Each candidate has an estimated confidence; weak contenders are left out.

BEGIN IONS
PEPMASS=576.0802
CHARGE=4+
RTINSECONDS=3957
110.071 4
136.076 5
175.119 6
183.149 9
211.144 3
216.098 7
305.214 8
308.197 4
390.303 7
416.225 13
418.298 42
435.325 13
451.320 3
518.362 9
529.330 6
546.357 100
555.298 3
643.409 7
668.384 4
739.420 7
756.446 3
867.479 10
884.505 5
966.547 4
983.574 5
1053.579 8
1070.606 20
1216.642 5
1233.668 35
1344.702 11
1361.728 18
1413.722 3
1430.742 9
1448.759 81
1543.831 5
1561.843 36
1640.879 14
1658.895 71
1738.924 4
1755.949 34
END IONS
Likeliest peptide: [TMTpro]-LQPPLSQYSVQALRPGSR
ID confidence: secure
Lower-ranked matches: none close
Modified residues: a TMTpro tag on the N-terminus
Elemental formula: C96[13C]7H170N28[15N]2O29
Calculated mass: 2300.2926 Da
Precursor mass error: -0.4 ppm
Explained intensity: 97%
Backbone bonds with an ion: 13 of 17
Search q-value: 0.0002
Protein match: Tenascin-R (Tnr, Q05546)
Position in protein: 551-568
Measured neutral mass: 2300.292 Da
Peak identities: b2 (546.357), y13 (1448.759), y15 (1658.895), b1 (418.298), y14 (1561.843), y11 (1233.668), y16 (1755.949), y10 (1070.606), y12 (1361.728), y15-18 (1640.879), y4 (416.225), y12-17 (1344.702), y8-17 (867.479), a2 (518.362), y13-18 (1430.742), int PL-28 (183.149), intact tag (305.214), y10-17 (1053.579), y7-17 (739.420), a1 (390.303), int SQ (216.098), b3 (643.409), y1 (175.119), b2-17 (529.330), y11-17 (1216.642), Y immonium (136.076), y14-18 (1543.831), y8 (884.505), y9 (983.574), int PPL (308.197), y16-17 (1738.924), y6-17 (668.384), y9-17 (966.547), int PL (211.144), y5-17 (555.298), y7 (756.446)

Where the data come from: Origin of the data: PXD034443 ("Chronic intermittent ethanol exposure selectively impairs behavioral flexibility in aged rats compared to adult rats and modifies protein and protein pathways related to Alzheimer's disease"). Derived from Rattus norvegicus. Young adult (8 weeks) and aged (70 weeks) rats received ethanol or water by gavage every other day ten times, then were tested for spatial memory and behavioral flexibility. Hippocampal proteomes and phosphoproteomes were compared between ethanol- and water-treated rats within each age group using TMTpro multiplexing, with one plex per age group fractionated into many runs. Conditions of this sample: material: hippocampus; time: young adult (8 weeks old at start); tmt mix: ethanol gavage and water gavage rats; fraction: 17. Digested with trypsin. What were the spectra measured on? Q Exactive HF.